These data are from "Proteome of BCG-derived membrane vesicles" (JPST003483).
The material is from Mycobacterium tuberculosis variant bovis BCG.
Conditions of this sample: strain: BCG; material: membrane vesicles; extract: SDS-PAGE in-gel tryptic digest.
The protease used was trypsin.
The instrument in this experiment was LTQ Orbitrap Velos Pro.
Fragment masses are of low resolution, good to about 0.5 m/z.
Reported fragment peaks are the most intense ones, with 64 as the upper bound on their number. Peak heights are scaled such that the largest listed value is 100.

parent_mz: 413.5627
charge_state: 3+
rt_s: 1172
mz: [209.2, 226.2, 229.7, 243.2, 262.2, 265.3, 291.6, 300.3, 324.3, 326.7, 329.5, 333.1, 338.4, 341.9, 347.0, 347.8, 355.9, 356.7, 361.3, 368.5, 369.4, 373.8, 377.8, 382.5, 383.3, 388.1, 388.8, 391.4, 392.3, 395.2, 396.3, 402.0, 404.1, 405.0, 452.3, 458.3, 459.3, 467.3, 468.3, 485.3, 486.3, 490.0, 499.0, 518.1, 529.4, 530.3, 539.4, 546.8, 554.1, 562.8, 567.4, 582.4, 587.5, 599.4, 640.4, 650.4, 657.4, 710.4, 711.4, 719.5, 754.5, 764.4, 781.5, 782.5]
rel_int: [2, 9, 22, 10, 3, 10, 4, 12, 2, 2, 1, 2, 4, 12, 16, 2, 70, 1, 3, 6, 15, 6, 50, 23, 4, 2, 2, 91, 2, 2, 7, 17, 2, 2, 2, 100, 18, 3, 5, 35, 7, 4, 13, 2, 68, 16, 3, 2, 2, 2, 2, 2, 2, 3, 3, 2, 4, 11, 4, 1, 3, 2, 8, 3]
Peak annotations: 262.2 = y2 +DK | 361.3 = y3 +V | 458.3 = y4 +P | 229.7 = y4++ | 529.4 = y5 +A | 265.3 = y5++ | 657.4 = y6 +Q | 754.5 = y7 +P | 377.8 = y7++ | 499.0 = y9++ +IE | 243.2 = b2 +NK | 485.3 = b4 +IE | 582.4 = b5 +P | 710.4 = b6 +Q | 355.9 = b6++ | 781.5 = b7 +A | 391.4 = b7++ | 640.4 = y6-NH3 | 226.2 = b2-NH3 | 467.3 = b4-H2O | 468.3 = b4-NH3 | 347.0 = b6-H2O++ | 382.5 = b7-H2O++ | 459.3 = y4 isotope | 486.3 = b4 isotope | 530.3 = y5 isotope | 711.4 = b6 isotope | 782.5 = b7 isotope
Peptide call: NKIEPQAPVDK (near certain)
Modifications: none | Elemental formula: C54H91N15O18 | Mass error: -0.3 ppm | Intensity explained: 81% | Protein: Glutamine synthetase (glnA1, P9WN39) | Residues: 393-403 | Taxon: Mycobacterium tuberculosis | Measured neutral mass: 1237.666 Da